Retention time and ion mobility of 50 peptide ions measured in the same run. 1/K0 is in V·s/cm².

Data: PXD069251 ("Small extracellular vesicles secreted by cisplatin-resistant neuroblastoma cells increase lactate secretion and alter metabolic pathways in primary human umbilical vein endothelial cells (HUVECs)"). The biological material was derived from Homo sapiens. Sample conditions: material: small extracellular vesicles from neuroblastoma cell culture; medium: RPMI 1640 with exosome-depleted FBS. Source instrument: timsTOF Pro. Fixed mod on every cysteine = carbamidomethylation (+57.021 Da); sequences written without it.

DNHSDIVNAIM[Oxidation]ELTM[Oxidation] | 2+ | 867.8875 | 50.4 min | 1.072
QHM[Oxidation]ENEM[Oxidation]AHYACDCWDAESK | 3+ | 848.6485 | 15.2 min | 0.933
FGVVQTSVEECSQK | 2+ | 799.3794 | 22.4 min | 1.064
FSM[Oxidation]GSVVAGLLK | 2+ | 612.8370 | 36.6 min | 0.924
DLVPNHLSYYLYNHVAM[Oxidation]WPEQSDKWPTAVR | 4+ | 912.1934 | 46.0 min | 1.069
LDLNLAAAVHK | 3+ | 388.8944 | 29.6 min | 0.731
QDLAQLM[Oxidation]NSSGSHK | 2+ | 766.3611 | 12.8 min | 1.027
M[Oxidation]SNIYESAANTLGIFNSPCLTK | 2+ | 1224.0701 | 48.8 min | 1.291
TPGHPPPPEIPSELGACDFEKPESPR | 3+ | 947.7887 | 30.5 min | 1.125
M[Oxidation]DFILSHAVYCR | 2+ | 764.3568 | 30.0 min | 1.048
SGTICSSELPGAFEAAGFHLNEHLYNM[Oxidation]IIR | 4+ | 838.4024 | 47.4 min | 1.045
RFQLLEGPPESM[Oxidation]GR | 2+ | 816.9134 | 26.3 min | 1.060
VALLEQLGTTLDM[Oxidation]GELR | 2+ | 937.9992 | 49.7 min | 1.152
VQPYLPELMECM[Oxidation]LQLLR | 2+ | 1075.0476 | 56.9 min | 1.218
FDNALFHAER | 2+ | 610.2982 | 23.3 min | 0.924
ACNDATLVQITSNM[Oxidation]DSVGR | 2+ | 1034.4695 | 29.4 min | 1.161
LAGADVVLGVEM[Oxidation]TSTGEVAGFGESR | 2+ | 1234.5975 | 45.0 min | 1.304
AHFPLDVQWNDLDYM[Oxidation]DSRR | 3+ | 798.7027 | 38.2 min | 0.973
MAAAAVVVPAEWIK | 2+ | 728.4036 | 48.8 min | 1.069
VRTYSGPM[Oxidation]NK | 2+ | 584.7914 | 18.5 min | 0.898
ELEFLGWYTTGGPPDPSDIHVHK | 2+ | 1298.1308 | 43.4 min | 1.375
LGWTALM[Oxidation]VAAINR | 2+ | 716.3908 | 41.8 min | 1.005
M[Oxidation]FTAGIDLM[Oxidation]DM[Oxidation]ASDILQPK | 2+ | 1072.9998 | 44.1 min | 1.222
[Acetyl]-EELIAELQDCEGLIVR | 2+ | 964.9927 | 54.7 min | 1.160
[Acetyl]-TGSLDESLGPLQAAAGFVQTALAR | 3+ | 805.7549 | 47.0 min | 0.985
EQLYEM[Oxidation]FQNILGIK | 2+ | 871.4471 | 52.3 min | 1.099
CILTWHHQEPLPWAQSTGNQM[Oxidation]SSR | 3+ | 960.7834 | 32.7 min | 1.007
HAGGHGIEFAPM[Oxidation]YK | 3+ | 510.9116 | 16.3 min | 0.832
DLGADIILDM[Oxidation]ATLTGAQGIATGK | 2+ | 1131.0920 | 50.8 min | 1.246
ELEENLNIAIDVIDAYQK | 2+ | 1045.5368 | 53.9 min | 1.205
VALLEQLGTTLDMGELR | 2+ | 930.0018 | 54.5 min | 1.164
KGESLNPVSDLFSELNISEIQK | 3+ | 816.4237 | 54.0 min | 0.963
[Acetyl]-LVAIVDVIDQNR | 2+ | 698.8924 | 52.9 min | 0.986
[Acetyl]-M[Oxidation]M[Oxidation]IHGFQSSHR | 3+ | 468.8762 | 12.6 min | 0.747
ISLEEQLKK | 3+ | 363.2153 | 18.0 min | 0.689
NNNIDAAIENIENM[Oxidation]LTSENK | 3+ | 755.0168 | 51.0 min | 0.904
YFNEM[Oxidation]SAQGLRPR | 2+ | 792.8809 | 18.3 min | 1.062
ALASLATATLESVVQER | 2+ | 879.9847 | 49.3 min | 1.213
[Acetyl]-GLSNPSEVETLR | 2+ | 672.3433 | 9.7 min | 1.000
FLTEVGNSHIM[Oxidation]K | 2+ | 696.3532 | 18.5 min | 1.027
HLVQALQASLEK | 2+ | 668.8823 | 26.1 min | 0.996
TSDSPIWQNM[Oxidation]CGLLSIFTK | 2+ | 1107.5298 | 55.0 min | 1.217
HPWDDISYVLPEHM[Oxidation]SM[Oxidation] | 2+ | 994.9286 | 39.6 min | 1.146
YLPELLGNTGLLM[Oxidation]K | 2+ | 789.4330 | 45.3 min | 1.059
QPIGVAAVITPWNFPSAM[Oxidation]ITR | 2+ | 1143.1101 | 52.8 min | 1.269
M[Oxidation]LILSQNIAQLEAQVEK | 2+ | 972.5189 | 46.5 min | 1.167
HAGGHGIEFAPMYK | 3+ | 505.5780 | 20.4 min | 0.833
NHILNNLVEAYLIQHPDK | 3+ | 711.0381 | 38.8 min | 0.969
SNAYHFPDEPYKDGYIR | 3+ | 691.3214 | 26.6 min | 0.887
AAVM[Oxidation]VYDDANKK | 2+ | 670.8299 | 11.1 min | 0.987